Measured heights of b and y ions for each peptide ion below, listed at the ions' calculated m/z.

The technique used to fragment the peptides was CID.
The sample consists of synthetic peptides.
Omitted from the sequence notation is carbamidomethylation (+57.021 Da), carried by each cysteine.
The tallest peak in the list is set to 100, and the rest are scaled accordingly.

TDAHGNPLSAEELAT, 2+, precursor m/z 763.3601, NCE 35
217.082 1 b2
288.119 1 b3
304.187 1 y3
425.178 1 b4
433.229 1 y4
482.199 1 b5
547.249 2 b11++
562.272 2 y5
596.242 9 b6
611.770 11 b12++
619.804 1 y12++
633.309 2 y6
668.312 31 b13++
693.295 1 b7
703.831 100 b14++
712.836 1 y14++
720.341 3 y7
806.379 11 b8
833.425 1 y8
893.411 5 b9
930.478 5 y9
964.448 7 b10
1044.521 1 y10
1093.491 7 b11
1101.542 1 y11
1222.533 7 b12
1238.601 1 y12
1309.638 1 y13
1335.618 5 b13
1406.655 1 b14

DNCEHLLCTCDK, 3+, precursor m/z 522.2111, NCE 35
211.589 1 y3++
230.077 10 b2
262.113 9 y4++
262.140 9 y2
342.128 9 y5++
385.150 4 b6++
390.108 6 b3
398.670 5 y6++
422.170 13 y3
441.692 16 b7++
455.212 7 y7++
523.218 1 y4
523.742 1 y8++
572.232 1 b9++
588.263 30 y9++
652.247 4 b10++
656.209 6 b5
668.278 100 y10++
683.249 61 y5
709.760 4 b11++
725.300 38 y11++
769.293 5 b6
796.333 11 y6
882.377 4 b7
909.417 3 y7
1042.408 1 b8
1046.476 1 y8
1143.456 1 b9
1175.518 1 y9

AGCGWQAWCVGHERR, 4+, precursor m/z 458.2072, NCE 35
129.066 1 b2
154.092 1 y3+++
166.114 1 y2++
175.119 3 y1
199.779 1 y4+++
251.809 1 y6+++
289.096 6 b3
299.164 1 y4++
305.152 2 y7+++
327.675 6 y5++
331.220 10 y2
346.118 4 b4
367.179 17 y8+++
377.209 10 y6++
390.858 14 y9+++
433.544 8 y10+++
495.570 5 y11+++
514.577 24 y12+++
532.197 12 b5
550.264 89 y8++
567.921 52 y13+++
585.783 100 y9++
586.928 32 y14+++
597.322 1 y4
649.812 12 y10++
654.343 1 y5
660.256 13 b6
731.293 7 b7
750.301 1 b13++
771.363 3 y12++
828.351 1 b14++
917.372 1 b8

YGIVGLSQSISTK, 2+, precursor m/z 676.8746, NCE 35
221.092 6 b2
248.160 2 y2
332.187 1 y6++
334.176 24 b3
335.193 19 y3
432.245 1 y8++
433.245 14 b4
448.277 8 y4
490.266 7 b5
510.290 8 y10++
535.309 14 y5
566.832 7 y11++
595.343 3 y12++
603.350 24 b6
663.367 18 y6
690.382 2 b7
750.399 50 y7
818.441 8 b8
863.483 21 y8
905.473 6 b9
920.505 100 y9
1018.557 12 b10
1019.573 56 y10
1105.589 4 b11
1132.657 3 y11
1189.679 5 y12
1206.636 18 b12

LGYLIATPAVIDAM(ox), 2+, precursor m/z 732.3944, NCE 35
237.090 8 y2
334.176 14 b3
352.117 29 y3
447.260 29 b4
465.201 68 y4
560.344 44 b5
564.270 13 y5
631.381 80 b6
635.307 4 y6
829.482 1 b8
833.407 100 y8
900.519 9 b9
904.444 62 y9
999.587 82 b10
1017.529 17 y10
1112.671 58 b11
1130.613 3 y11
1227.698 9 b12
1298.735 23 b13
1350.697 1 y13

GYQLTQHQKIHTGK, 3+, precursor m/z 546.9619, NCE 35
204.134 1 y2
221.092 17 b2
221.624 17 y4++
278.166 1 y5++
305.182 5 y3
342.214 1 y6++
349.151 19 b3
414.704 1 b7++
442.241 5 y4
462.235 42 b4
478.733 1 b8++
538.802 2 y9++
555.325 5 y5
563.282 4 b5
599.322 2 b10++
645.867 100 y11++
667.852 9 b11++
683.420 12 y6
691.341 1 b6
709.897 76 y12++
718.376 6 b12++
746.886 17 b13++
791.428 1 y13++
811.478 2 y7
828.400 4 b7
948.537 2 y8
956.458 2 b8
1076.596 1 y9
1084.553 1 b9
1177.644 1 y10
1197.637 1 b10
1290.728 1 y11
1334.696 1 b11

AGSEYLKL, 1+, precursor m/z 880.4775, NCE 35
260.197 9 y2
345.140 8 b4
373.281 17 y3
508.204 35 b5
536.344 24 y4
621.288 100 b6
665.387 6 y5
749.383 51 b7
752.419 10 y6
809.440 3 y7

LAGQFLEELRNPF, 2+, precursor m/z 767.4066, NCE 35
242.150 1 b3
263.139 41 y2
370.208 4 b4
377.182 13 y3
509.272 1 y8++
517.277 9 b5
533.283 50 y4
579.319 4 b10++
582.806 2 y9++
630.361 10 b6
636.341 23 b11++
646.367 29 y5
675.346 11 y11++
684.867 15 b12++
710.865 3 y12++
759.404 8 b7
775.410 19 y6
888.446 15 b8
904.452 35 y7
1001.530 27 b9
1017.536 26 y8
1157.631 44 b10
1164.605 20 y9
1271.674 100 b11
1292.663 1 y10
1349.685 2 y11
1368.727 1 b12
1420.722 1 y12